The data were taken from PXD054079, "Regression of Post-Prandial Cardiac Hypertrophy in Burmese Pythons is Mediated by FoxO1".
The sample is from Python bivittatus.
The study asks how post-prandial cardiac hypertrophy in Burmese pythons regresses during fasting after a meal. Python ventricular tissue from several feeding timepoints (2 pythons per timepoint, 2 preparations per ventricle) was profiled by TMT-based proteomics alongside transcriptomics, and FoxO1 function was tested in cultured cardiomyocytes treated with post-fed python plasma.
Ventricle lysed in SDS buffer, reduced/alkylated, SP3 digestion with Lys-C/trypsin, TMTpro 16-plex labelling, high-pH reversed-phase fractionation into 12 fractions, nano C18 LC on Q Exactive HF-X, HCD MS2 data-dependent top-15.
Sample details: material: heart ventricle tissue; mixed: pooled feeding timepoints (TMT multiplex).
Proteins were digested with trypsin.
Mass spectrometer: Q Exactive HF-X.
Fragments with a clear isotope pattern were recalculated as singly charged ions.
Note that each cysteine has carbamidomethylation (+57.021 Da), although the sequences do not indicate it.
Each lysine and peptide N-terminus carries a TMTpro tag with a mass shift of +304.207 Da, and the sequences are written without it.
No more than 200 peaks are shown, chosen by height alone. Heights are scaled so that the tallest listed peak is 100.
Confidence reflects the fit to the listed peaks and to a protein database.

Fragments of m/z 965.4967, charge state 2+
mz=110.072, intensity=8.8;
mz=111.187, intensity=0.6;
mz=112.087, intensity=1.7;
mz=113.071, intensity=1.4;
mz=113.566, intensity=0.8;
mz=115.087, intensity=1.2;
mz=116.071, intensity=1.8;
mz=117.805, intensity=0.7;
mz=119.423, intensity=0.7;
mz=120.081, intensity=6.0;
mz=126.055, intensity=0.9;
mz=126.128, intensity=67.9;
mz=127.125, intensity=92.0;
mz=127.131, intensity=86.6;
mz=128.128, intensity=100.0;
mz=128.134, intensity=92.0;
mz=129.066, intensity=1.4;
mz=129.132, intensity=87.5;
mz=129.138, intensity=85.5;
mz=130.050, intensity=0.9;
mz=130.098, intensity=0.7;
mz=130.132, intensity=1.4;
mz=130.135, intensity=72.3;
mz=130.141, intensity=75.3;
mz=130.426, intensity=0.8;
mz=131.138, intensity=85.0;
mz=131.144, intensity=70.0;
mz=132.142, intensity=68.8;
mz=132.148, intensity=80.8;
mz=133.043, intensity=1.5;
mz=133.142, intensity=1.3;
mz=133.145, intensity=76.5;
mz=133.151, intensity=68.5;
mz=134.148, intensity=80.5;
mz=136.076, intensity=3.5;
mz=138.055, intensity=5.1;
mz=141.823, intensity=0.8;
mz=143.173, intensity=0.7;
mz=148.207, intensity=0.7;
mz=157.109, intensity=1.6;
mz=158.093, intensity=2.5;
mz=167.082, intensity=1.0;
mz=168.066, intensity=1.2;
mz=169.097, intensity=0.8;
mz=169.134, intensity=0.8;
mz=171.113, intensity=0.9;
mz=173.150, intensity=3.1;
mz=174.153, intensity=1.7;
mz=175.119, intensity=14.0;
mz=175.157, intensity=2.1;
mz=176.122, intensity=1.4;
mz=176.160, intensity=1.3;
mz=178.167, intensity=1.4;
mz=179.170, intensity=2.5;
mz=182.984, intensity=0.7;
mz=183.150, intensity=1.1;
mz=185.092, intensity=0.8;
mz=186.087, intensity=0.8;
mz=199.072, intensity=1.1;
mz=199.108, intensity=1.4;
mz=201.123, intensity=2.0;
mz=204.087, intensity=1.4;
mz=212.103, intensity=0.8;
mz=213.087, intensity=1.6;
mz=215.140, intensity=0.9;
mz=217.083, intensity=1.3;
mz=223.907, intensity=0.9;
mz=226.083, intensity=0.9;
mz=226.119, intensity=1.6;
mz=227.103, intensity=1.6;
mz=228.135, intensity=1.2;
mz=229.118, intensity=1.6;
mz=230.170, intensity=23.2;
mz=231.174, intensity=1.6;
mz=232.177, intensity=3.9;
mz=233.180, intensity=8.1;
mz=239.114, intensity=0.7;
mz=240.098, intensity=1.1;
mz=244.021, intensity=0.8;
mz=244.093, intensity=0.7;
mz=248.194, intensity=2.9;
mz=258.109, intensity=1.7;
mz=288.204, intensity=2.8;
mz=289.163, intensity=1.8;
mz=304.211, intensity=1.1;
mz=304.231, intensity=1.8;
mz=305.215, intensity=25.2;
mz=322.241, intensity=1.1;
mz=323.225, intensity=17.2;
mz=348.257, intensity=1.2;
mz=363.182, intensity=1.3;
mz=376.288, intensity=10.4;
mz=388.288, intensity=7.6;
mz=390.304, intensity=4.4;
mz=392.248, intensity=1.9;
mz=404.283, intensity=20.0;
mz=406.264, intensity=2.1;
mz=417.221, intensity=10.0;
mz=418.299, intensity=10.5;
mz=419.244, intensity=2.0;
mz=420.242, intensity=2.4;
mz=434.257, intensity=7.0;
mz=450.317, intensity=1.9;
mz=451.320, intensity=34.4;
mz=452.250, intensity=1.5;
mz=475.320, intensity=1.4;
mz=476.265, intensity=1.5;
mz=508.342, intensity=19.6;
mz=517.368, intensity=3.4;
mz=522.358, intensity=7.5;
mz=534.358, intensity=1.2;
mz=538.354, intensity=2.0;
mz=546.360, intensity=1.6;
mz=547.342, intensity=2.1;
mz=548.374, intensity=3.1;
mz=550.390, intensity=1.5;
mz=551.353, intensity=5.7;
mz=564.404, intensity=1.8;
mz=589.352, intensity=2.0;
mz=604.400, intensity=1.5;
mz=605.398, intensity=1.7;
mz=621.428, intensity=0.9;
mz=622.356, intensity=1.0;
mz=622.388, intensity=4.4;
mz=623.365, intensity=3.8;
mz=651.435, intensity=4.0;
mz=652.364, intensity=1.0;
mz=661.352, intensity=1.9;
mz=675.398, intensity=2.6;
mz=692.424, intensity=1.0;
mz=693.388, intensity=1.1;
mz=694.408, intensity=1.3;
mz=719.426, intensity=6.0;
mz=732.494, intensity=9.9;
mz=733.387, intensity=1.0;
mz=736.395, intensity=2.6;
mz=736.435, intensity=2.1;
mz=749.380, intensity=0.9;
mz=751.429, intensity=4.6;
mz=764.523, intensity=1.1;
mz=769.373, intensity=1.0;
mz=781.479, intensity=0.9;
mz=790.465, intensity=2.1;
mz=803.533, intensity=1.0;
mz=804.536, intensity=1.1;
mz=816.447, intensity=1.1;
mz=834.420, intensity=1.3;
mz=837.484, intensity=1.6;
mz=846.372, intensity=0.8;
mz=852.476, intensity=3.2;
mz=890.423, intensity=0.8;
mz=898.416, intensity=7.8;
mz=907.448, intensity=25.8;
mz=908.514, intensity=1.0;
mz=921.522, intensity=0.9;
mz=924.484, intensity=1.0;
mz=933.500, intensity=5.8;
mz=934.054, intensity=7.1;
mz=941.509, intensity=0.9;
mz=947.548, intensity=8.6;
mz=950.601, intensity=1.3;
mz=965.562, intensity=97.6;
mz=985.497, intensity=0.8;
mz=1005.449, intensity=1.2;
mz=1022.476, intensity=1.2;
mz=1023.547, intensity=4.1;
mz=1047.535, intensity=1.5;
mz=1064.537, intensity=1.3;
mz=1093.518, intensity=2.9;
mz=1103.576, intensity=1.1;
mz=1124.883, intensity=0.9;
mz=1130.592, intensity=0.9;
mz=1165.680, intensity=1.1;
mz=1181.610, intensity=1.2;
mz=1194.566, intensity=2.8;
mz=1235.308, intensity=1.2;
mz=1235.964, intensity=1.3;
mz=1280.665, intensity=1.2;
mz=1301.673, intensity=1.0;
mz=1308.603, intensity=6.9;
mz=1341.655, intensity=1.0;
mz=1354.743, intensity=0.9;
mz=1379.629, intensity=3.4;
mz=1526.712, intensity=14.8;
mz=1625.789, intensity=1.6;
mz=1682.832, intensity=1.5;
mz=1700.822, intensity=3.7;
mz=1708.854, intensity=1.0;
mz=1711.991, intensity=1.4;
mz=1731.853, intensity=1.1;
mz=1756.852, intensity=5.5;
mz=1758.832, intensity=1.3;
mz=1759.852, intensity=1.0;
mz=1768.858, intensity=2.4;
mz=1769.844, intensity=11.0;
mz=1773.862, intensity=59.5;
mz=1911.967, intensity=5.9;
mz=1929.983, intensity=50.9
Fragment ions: 112.09 imm(R-NH3); 120.08 imm(F); 126.13 reporter ion; 127.13 reporter ion; 127.13 reporter ion; 128.13 reporter ion; 128.13 reporter ion; 129.13 reporter ion; 129.14 reporter ion; 130.13 reporter ion; 130.14 reporter ion; 130.14 reporter ion; 131.14 reporter ion; 131.14 reporter ion; 132.14 reporter ion; 132.15 reporter ion; 133.04 imm(C(cam)); 133.14 reporter ion; 133.15 reporter ion; 133.15 reporter ion; 134.15 reporter ion; 157.11 y1-H2O; 158.09 y1-NH3; 175.12 y1; 176.12 y1 M+1; 305.22 tag ion; 363.18 y3; 376.29 a1; 404.28 b1; 476.27 y4; 551.35 b2; 589.35 y5; 622.39 b3; 736.44 b4; 749.38 y6; 837.48 b5; 890.42 y8-NH3; 907.45 y8; 908.51 b6; 1005.45 y9-NH3; 1022.48 y9; 1023.55 b7; 1093.52 y10; 1181.61 b9; 1194.57 y11; 1308.60 y12; 1341.66 b10; 1379.63 y13; 1526.71 y14; 1929.98 prec
Top candidate: VFANTADSACLLGMR (99%)
Modifications: only the fixed ones
Elemental formula: C76[13C]7H137N21[15N]2O25S2
Theoretical neutral mass: 1928.9773 Da
Precursor error: +0.8 ppm
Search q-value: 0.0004
Measured neutral mass: 1928.979 Da